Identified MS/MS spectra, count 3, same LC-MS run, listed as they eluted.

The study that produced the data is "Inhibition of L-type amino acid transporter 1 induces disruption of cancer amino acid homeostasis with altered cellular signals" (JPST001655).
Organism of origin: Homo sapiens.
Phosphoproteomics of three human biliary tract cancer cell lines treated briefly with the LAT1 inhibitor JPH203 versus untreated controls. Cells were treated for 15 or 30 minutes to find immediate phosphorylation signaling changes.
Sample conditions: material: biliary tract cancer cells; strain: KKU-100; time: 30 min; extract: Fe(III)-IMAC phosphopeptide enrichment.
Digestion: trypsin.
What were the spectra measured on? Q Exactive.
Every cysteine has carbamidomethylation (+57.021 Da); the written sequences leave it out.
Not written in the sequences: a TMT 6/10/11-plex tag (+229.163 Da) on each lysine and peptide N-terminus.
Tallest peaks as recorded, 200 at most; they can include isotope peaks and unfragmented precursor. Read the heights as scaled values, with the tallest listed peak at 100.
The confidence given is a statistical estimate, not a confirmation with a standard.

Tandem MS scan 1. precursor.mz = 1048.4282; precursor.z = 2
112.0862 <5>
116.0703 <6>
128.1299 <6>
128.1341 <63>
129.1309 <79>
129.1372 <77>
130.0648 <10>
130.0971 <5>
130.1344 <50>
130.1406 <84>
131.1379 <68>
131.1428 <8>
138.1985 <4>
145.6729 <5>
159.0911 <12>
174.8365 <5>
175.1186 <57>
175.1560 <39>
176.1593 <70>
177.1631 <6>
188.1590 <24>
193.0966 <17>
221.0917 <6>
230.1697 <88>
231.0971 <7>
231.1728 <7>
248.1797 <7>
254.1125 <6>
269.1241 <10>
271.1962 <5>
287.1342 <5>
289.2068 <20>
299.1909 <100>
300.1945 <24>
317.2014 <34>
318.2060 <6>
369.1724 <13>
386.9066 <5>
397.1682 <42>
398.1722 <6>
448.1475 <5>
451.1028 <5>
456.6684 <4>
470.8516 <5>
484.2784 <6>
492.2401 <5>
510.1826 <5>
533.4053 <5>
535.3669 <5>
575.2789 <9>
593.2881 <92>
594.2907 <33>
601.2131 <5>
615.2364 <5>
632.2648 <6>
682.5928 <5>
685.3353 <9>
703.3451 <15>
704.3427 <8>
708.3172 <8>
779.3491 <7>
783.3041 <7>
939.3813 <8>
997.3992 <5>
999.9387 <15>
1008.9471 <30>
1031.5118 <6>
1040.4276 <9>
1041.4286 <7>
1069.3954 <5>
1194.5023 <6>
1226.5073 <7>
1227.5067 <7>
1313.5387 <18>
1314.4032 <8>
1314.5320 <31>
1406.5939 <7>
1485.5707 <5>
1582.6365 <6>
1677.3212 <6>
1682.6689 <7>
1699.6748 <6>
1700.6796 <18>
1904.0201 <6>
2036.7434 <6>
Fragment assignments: 112.0862 [immonium R-NH3], 128.1299 [tag reporter], 128.1341 [tag reporter], 129.1309 [tag reporter], 129.1372 [tag reporter], 130.1344 [tag reporter], 130.1406 [tag reporter], 131.1379 [tag reporter], 131.1428 [tag reporter], 159.0911 [immonium W], 175.1186 [y1], 230.1697 [whole tag], 231.1728 [whole tag iso1], 287.1342 [y2-NH3], 369.1724 [a1], 397.1682 [b1], 398.1722 [b1 iso1], 448.1475 [int(TCAD)], 492.2401 [y4], 575.2789 [y5-H2O], 593.2881 [y5], 594.2907 [y5 iso1], 685.3353 [b5-H3PO4], 708.3172 [y6], 779.3491 [y7], 783.3041 [b5], 939.3813 [y8], 1040.4276 [y9], 1041.4286 [y9 iso1], 1226.5073 [y10], 1227.5067 [y10 iso1], 1313.5387 [y11], 1682.6689 [y15-NH3], 1699.6748 [y15]
Candidate peptides:
#1 S[Phospho]PSSDSWTCADTSTER (prob. 95%)

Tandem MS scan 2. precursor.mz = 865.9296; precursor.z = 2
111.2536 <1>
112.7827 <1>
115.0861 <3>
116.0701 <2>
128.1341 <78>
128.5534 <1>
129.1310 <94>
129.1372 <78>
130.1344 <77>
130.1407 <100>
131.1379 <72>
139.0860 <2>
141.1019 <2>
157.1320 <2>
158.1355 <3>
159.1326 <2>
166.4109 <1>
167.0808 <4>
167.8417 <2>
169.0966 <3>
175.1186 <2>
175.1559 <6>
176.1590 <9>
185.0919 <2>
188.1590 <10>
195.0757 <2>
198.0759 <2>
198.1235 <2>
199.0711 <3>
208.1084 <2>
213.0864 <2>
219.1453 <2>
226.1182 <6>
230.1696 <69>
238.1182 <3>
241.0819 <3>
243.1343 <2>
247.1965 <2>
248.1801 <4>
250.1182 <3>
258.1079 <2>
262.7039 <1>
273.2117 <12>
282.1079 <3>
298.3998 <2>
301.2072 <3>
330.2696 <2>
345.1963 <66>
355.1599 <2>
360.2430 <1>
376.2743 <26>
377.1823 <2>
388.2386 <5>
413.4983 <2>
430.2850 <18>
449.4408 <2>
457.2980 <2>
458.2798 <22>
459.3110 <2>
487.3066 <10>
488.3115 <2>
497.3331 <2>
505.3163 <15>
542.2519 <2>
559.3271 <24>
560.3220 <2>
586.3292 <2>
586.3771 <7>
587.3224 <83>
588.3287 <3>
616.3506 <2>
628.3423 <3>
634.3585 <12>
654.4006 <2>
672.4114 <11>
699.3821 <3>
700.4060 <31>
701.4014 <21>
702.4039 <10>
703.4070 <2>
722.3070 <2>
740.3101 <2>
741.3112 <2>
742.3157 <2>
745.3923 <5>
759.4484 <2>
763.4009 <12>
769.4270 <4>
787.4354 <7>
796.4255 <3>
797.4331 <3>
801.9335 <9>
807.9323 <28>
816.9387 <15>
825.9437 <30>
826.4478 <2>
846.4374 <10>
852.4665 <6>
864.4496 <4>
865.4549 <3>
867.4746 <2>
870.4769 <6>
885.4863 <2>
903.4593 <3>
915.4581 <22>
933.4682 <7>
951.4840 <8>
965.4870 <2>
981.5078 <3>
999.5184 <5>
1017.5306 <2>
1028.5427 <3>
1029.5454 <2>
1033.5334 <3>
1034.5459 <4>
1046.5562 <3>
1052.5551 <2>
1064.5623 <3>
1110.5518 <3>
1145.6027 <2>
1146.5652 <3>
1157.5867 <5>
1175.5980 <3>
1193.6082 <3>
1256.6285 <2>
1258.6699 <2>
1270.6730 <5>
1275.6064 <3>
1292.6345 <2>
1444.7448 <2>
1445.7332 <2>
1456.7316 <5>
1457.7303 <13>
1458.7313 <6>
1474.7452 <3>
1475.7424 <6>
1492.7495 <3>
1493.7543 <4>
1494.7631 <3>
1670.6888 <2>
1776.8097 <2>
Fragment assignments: 128.1341 [tag reporter], 129.1310 [tag reporter], 129.1372 [tag reporter], 130.1344 [tag reporter], 130.1407 [tag reporter], 131.1379 [tag reporter], 230.1696 [whole tag], 243.1343 [int(IE)], 345.1963 [b1], 376.2743 [y1], 430.2850 [a2], 458.2798 [b2], 487.3066 [y2-H2O], 488.3115 [y2-H2O iso1], 505.3163 [y2], 559.3271 [a3], 587.3224 [b3], 588.3287 [b3 iso1], 616.3506 [y3-H2O], 634.3585 [y3], 672.4114 [a4], 700.4060 [b4], 745.3923 [y4-H2O], 763.4009 [y4], 769.4270 [b5-H2O], 787.4354 [b5], 816.9387 [precursor-H3PO4(2+)], 846.4374 [y5-H3PO4], 870.4769 [b6-H3PO4], 933.4682 [y6-H3PO4], 999.5184 [b7-H3PO4], 1046.5562 [y7-H3PO4], 1175.5980 [y8-H3PO4]
Candidate peptides:
#1 DIEIST[Phospho]EEEK (prob. 98%)

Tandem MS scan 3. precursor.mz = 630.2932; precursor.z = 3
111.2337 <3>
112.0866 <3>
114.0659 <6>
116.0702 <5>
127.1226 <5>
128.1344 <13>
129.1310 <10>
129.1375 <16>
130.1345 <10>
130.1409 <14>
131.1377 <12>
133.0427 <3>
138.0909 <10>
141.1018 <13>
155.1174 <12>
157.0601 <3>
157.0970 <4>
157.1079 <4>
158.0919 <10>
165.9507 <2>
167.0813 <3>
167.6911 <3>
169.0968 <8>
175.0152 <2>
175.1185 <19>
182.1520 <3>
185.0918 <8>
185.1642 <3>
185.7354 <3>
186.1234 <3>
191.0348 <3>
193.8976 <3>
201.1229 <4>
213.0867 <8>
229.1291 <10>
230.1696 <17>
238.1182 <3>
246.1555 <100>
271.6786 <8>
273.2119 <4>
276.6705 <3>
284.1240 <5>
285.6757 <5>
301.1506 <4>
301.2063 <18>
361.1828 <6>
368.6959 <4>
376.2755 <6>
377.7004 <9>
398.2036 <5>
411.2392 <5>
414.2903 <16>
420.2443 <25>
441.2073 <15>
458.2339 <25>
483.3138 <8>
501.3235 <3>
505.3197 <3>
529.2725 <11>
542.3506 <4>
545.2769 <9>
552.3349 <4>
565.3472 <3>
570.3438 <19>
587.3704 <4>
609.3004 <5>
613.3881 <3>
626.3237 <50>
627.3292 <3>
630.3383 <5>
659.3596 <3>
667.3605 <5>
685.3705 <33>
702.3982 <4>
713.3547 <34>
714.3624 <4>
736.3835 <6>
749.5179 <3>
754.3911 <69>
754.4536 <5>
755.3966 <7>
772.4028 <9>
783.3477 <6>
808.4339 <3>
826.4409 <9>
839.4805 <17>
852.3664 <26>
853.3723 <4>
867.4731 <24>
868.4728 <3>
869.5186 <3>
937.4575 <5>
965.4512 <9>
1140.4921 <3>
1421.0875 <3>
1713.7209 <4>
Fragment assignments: 112.0866 [immonium R-NH3], 127.1226 [tag reporter], 128.1344 [tag reporter], 129.1310 [tag reporter], 129.1375 [tag reporter], 130.1345 [tag reporter], 130.1409 [tag reporter], 131.1377 [tag reporter], 141.1018 [int(PA-CO)], 157.0970 [int(SP-CO)], 157.1079 [y1-H2O], 158.0919 [y1-NH3], 167.0813 [int(SP-H2O)], 169.0968 [int(PA)], 175.1185 [y1], 185.0918 [int(SP)], 201.1229 [int(LS)], 213.0867 [int(PD)], 229.1291 [y2-NH3], 230.1696 [whole tag], 246.1555 [y2], 273.2119 [a1], 284.1240 [int(APD)], 301.2063 [b1], 361.1828 [y3], 414.2903 [b2], 441.2073 [y4-NH3], 458.2339 [y4], 483.3138 [b3-H2O], 501.3235 [b3], 529.2725 [y5], 570.3438 [b4-H3PO4], 609.3004 [y6-NH3], 626.3237 [y6], 627.3292 [y6 iso1], 685.3705 [b5-H3PO4], 713.3547 [y7], 714.3624 [y7 iso1], 783.3477 [b5], 808.4339 [y8-H2O], 826.4409 [y8], 852.3664 [b6-H3PO4], 853.3723 [b6-H3PO4 iso1], 965.4512 [b7-H3PO4]
Candidate peptides:
#1 ALSS[Phospho]DS[Phospho]ILSPAPDAR (prob. 85%)
#2 ALS[Phospho]SDS[Phospho]ILSPAPDAR (prob. 15%)
Localization is not certain.